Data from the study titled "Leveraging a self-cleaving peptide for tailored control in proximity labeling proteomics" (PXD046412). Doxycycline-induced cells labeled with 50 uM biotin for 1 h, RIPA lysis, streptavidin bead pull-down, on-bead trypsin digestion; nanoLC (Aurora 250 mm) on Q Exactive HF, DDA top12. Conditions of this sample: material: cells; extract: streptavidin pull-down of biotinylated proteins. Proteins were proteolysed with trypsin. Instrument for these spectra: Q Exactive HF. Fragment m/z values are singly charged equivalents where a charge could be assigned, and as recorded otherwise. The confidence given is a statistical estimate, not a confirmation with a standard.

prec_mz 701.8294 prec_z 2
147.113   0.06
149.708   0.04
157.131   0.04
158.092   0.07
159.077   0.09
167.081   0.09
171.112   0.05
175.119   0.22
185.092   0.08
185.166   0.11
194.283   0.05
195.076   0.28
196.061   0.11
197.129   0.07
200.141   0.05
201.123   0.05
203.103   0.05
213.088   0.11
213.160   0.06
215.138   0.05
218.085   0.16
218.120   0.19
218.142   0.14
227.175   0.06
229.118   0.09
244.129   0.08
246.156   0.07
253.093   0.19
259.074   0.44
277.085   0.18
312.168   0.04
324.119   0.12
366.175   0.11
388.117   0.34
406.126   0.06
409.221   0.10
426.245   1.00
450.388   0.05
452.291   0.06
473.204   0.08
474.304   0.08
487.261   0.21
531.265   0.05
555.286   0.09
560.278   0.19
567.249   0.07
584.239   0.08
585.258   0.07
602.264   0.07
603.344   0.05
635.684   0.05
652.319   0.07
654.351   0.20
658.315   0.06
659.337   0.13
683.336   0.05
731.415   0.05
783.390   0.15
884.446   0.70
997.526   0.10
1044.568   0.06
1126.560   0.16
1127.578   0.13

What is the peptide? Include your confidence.
#1 EM[Oxidation]EITEVEPPGR - 99%

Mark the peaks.
158.09 (y1-NH3), 175.12 (y1), 197.13 (internal IT-H2O), 201.12 (internal EV-CO), 213.09 (b2-CH4SO), 215.14 (internal IT), 229.12 (internal EV), 259.07 (b2-H2O), 277.09 (b2), 312.17 (y3-NH3), 388.12 (b3-H2O), 406.13 (b3), 409.22 (y4-NH3), 426.25 (y4), 555.29 (y5), 654.35 (y6), 783.39 (y7), 884.45 (y8), 997.53 (y9), 1126.56 (y10)

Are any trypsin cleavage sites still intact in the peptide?
No.